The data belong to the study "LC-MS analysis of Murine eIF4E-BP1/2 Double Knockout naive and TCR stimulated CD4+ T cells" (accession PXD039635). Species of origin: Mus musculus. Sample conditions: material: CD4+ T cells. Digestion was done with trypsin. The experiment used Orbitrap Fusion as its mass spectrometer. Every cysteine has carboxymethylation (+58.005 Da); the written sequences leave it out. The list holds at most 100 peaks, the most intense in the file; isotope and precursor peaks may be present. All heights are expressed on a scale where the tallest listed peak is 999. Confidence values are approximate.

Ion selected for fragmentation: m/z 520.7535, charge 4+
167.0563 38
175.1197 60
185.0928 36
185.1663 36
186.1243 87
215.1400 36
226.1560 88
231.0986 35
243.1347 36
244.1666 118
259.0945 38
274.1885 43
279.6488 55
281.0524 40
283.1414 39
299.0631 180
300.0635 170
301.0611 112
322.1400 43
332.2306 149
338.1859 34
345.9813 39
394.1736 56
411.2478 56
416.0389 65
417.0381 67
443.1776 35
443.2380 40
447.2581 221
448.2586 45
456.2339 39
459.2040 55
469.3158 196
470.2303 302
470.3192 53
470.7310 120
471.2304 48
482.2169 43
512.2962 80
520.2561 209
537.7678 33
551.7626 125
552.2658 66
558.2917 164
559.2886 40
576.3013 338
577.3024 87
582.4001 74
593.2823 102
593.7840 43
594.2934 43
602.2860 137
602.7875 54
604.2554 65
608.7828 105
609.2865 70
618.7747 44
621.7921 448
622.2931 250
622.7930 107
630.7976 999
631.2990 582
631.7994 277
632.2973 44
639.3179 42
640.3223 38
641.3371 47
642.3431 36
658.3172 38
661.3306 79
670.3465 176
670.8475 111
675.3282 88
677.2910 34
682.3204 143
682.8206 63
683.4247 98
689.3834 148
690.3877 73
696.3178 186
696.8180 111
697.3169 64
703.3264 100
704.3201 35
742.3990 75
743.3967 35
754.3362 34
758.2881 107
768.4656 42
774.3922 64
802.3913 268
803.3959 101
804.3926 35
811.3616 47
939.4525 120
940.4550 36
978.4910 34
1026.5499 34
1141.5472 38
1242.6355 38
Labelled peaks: y3 332.2306 | y4 447.2581 | y5 576.3013 | y6 689.3834 | y9 978.4910 | b4 443.2380 | b5 604.2554 | b6 703.3264 | b7 802.3913 | b8 939.4525 | b8²⁺ 470.2303 | b9²⁺ 551.7626 | b10²⁺ 602.2860 | b11²⁺ 630.7976 | b12²⁺ 696.3178 | y5-H2O 558.2917 | y5-H2O²⁺ 279.6488 | b10-H2O²⁺ 593.2823 | b11-H2O²⁺ 621.7921 | a6 675.3282 | a7 774.3922 | int. GK 186.1243 | int. LE-CO 215.1400 | int. LE 243.1347 | int. YTG 322.1400 | int. HYTG 459.2040 | y4+i 448.2586 | b8²⁺+i 470.7310 | b8²⁺+2i 471.2304 | b9²⁺+i 552.2658 | y5+i 577.3024 | b10-H2O²⁺+i 593.7840 | b10²⁺+i 602.7875 | b11-H2O²⁺+i 622.2931 | b11-H2O²⁺+2i 622.7930 | b11²⁺+i 631.2990 | b11²⁺+2i 631.7994 | b11²⁺+3i 632.2973 | y6+i 690.3877 | b12²⁺+i 696.8180 | b12²⁺+2i 697.3169 | b7+i 803.3959 | b7+2i 804.3926 | b8+i 940.4550
Sequences that fit: {"RGQTCVVHYTGMLEDGKK": "near certain"}
Theoretical neutral mass: 2078.9877 Da; Explained intensity: 63%; Bond coverage: 12 of 17; Organism: Mus musculus